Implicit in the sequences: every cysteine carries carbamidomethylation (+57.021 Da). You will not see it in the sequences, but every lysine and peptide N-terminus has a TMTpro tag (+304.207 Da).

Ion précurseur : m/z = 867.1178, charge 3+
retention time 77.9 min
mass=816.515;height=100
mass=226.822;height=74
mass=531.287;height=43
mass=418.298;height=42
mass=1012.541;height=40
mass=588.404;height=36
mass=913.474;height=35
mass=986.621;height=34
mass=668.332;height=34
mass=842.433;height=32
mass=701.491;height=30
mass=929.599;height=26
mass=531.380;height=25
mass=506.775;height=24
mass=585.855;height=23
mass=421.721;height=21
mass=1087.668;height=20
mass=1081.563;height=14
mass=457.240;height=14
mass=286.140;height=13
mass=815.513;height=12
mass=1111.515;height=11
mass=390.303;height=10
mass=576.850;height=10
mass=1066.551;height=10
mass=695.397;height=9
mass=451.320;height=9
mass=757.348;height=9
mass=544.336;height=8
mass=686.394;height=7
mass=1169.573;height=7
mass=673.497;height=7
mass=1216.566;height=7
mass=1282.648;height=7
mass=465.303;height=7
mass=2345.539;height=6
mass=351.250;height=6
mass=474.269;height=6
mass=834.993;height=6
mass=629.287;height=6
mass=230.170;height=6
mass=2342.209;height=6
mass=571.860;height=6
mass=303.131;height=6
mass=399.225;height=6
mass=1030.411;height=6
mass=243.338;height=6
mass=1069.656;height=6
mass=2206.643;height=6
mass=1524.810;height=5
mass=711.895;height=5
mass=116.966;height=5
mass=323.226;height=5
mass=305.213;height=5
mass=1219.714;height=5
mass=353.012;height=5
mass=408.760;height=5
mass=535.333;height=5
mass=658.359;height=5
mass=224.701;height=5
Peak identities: 418.298 = b1 | 531.380 = b2 | 588.404 = b3 | 701.491 = b4 | 816.515 = b5 | 929.599 = b6 | 986.621 = b7 | 1087.668 = b8 | 1069.656 = b8-H2O | 390.303 = a1 | 673.497 = a4 | 286.140 = GID internal | 303.131 = TNS internal | 399.225 = IGID internal | 305.213 = tag ion
Best candidate: IIGIDLGTTNSCVAIM[Oxidation]DGTTAR, probability 90%
Modifications: oxidation on M16
Intensity explained: 39%
Stretches of unproven order: T9-R22

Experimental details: The proteins were cleaved with trypsin. Instrument used: Orbitrap Fusion Lumos.